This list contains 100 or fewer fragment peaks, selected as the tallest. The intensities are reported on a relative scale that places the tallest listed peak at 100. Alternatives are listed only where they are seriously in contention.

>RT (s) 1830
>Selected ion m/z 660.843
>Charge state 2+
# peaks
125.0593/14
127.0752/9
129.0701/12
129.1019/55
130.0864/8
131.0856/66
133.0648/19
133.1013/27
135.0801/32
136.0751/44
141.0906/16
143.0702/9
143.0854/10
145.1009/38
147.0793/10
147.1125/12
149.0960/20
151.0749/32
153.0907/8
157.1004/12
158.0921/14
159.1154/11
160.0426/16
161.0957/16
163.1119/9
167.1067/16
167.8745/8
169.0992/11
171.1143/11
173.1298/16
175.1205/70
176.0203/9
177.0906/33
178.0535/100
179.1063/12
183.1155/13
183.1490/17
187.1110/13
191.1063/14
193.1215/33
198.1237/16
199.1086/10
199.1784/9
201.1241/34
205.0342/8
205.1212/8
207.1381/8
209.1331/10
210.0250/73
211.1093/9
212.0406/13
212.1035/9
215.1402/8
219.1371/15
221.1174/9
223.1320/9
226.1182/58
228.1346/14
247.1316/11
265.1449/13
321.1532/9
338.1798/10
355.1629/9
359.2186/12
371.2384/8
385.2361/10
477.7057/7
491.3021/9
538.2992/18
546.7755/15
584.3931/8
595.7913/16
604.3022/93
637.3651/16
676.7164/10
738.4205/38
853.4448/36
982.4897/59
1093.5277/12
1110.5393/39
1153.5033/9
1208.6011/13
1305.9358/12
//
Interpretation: IPQEDTVSLYR
How sure: 99%
Other candidates: none found
Modifications: none; Source protein: Probable threonine--tRNA ligase 1, cytoplasmic (thrS1, Q54J66); Protein's organism: Dictyostelium discoideum; Observed mass: 1319.671 Da
Interpreted peaks: 136.0751 = imm Y | 158.0921 = y1-NH3 | 175.1205 = y1 | 183.1490 = a2 | 321.1532 = y2-NH3 | 338.1798 = y2 | 355.1629 = int PQE | 538.2992 = y4 | 546.7755 = y9-H2O++ | 595.7913 = y10-NH3++ | 604.3022 = y10++ | 637.3651 = y5 | 738.4205 = y6 | 853.4448 = y7 | 982.4897 = y8 | 1093.5277 = y9-NH3 | 1110.5393 = y9

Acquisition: Source organism: Dictyostelium discoideum. Anti-FOS antibody bead immunoprecipitation from CHAPS lysate, elution with methylfucoside in urea, reduction, alkylation, LysC/trypsin digestion, C18 cleanup; nanoLC 75 min gradient, Q Exactive Plus, stepped HCD, top 20. Sample conditions: strain: AX3; genotype: wild type; treatment: immunoprecipitation with anti-O-Ser-fucose antibody; extract: anti-FOS immunoprecipitate. Proteins were cut into peptides with trypsin. Instrument: Q Exactive Plus; fragmentation: HCD.